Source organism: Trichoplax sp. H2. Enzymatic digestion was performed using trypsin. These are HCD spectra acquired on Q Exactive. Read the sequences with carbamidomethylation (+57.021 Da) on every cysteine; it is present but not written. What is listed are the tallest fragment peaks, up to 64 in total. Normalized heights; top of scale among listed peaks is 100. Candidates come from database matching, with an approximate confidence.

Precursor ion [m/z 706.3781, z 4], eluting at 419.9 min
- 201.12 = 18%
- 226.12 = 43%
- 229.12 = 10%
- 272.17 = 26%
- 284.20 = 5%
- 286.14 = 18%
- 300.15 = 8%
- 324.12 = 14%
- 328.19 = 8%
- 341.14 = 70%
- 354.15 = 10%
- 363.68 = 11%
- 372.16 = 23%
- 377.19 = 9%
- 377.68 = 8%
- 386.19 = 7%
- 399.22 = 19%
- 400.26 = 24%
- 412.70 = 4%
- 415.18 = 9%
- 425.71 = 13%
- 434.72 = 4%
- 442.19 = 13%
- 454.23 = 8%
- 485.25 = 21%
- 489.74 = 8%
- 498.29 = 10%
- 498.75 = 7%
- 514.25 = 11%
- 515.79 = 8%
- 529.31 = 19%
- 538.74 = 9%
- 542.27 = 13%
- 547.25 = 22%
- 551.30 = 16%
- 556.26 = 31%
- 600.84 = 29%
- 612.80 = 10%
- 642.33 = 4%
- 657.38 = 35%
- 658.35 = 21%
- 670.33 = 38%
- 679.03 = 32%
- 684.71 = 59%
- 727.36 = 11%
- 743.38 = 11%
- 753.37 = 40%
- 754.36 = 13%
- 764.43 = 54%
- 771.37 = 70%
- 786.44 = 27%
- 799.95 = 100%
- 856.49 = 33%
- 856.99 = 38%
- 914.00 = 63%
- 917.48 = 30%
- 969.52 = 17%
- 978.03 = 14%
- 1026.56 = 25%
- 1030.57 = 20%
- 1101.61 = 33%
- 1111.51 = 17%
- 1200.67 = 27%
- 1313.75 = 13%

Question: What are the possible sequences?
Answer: FSHLGQTPQDIADVIVALMKEEKPR
Estimated confidence: 0.99

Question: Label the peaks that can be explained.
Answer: DI-CO internal (201.12), PQ internal (226.12), DI internal (229.12), y(2) (272.17), IVA internal (284.20), ADV internal (286.14), DIA internal (300.15), DVI internal (328.19), PQD internal (341.14), b(3)-H2O (354.15), b(3) (372.16), b(7)-H2O²⁺ (377.19), b(7)²⁺ (386.19), IADV internal (399.22), y(3) (400.26), DIAD internal (415.18), b(8)-H2O²⁺ (425.71), b(8)²⁺ (434.72), TPQD internal (442.19), PQDI internal (454.23), b(4) (485.25), b(9)-H2O²⁺ (489.74), b(9)²⁺ (498.75), y(8)²⁺ (515.79), y(4) (529.31), b(5) (542.27), b(10)-H2O²⁺ (547.25), y(9)²⁺ (551.30), b(10)²⁺ (556.26), y(10)²⁺ (600.84), b(11)²⁺ (612.80), a(6) (642.33), y(11)²⁺ (657.38), y(5) (658.35), b(6) (670.33), y(18)³⁺ (684.71), a(7) (743.38), b(7)-H2O (753.37), y(13)²⁺ (764.43), b(7) (771.37), y(6) (786.44), y(14)²⁺ (799.95), y(15)²⁺ (856.49), y(15)²⁺ 13C (856.99), y(16)²⁺ (914.00), y(7) (917.48), y(17)-NH3²⁺ (969.52), y(17)²⁺ (978.03), y(18)²⁺ (1026.56), y(8) (1030.57), y(9) (1101.61), b(10) (1111.51), y(10) (1200.67), y(11) (1313.75)